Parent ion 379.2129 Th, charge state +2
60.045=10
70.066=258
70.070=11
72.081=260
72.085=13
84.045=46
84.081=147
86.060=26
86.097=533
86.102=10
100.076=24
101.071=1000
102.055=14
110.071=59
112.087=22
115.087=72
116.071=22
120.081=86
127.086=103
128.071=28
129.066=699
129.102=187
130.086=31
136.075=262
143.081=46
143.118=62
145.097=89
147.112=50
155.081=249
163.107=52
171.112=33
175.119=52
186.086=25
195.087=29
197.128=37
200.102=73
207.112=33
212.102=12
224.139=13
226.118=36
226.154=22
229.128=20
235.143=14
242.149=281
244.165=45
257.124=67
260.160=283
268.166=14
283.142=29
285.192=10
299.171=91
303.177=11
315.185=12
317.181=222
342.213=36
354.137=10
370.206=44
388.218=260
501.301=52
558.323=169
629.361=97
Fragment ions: 70.066 is imm. P; 84.081 is imm. K-NH3; 86.097 is imm. L/I; 101.071 is a2; 115.087 is int. AA-CO; 129.066 is b2; 129.102 is y1-H2O; 130.086 is y1-NH3; 143.081 is int. AA; 143.118 is int. GI-CO; 147.112 is y1; 171.112 is int. GI; 200.102 is b3; 229.128 is a4; 242.149 is y2-H2O; 257.124 is b4; 260.160 is y2; 299.171 is y3-H2O; 315.185 is y7++; 317.181 is y3; 342.213 is a5; 370.206 is b5; 388.218 is y4; 501.301 is y5; 558.323 is y6; 629.361 is y7
Call: GAAGIAGP(+15.99)K
Probability: 75%

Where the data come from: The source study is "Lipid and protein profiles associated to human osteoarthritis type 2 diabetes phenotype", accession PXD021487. In terms of species, the sample is from Homo sapiens. Sample details: material: cartilage tissue; clinical group: osteoarthritis; extract: tryptic peptide digest. Digested with trypsin. Acquired on Q Exactive with HCD.